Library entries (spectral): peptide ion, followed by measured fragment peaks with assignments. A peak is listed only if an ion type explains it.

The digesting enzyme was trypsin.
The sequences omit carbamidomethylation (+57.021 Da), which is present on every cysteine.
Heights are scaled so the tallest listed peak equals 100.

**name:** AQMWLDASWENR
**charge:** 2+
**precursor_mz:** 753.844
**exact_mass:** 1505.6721
| mz | norm. int. | ion |
| :-: | :-: | :-: |
| 101.071 | 6 | Imm-Q |
| 104.053 | 8 | Imm-M |
| 159.091 | 13 | Imm-W |
| 175.118 | 16 | y1 |
| 183.076 | 29 | b2-NH3 |
| 200.102 | 100 | b2 |
| 289.161 | 15 | y2 |
| 290.131 | 18 | int(MW-CO) |
| 318.126 | 16 | int(MW) |
| 331.142 | 26 | b3 |
| 418.206 | 5 | y3 |
| 489.226 | 5 | a4 |
| 517.221 | 6 | b4 |
| 604.282 | 11 | y4 |
| 691.315 | 21 | y5 |
| 762.350 | 46 | y6 |
| 877.377 | 64 | y7 |
| 990.460 | 60 | y8 |
| 1176.539 | 45 | y9 |
| 1307.579 | 38 | y10 |
//
Confidence: 99%

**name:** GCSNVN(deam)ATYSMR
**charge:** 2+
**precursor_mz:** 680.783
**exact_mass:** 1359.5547
| mz | norm. int. | ion |
| :-: | :-: | :-: |
| 136.076 | 7 | Imm-Y |
| 175.119 | 18 | y1 |
| 218.059 | 16 | b2 |
| 393.190 | 16 | y3 |
| 419.133 | 6 | b4 |
| 518.199 | 5 | b5 |
| 556.251 | 7 | y4 |
| 657.301 | 36 | y5 |
| 728.337 | 43 | y6 |
| 826.336 | 6 | y7-NH3 |
| 843.365 | 100 | y7 |
| 942.436 | 22 | y8 |
| 1056.479 | 14 | y9 |
| 1143.508 | 22 | y10 |
//
Confidence: 99%

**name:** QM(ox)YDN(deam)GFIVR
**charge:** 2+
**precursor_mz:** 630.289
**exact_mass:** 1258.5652
| mz | norm. int. | ion |
| :-: | :-: | :-: |
| 101.071 | 16 | a1 |
| 120.081 | 34 | Imm-F |
| 136.076 | 100 | Imm-Y |
| 175.119 | 59 | y1 |
| 212.102 | 14 | b2-CH4SO |
| 257.159 | 8 | y2-NH3 |
| 258.091 | 14 | b2-H2O |
| 259.074 | 73 | b2-NH3 |
| 274.187 | 27 | y2 |
| 276.100 | 21 | b2 |
| 387.270 | 16 | y3 |
| 534.337 | 16 | y4 |
| 591.361 | 80 | y5 |
| 621.280 | 53 | precursor-H2O²⁺ |
| 706.387 | 79 | y6 |
| 803.400 | 21 | y7-H2O |
| 821.415 | 61 | y7 |
| 984.478 | 82 | y8 |
//
Confidence: 98%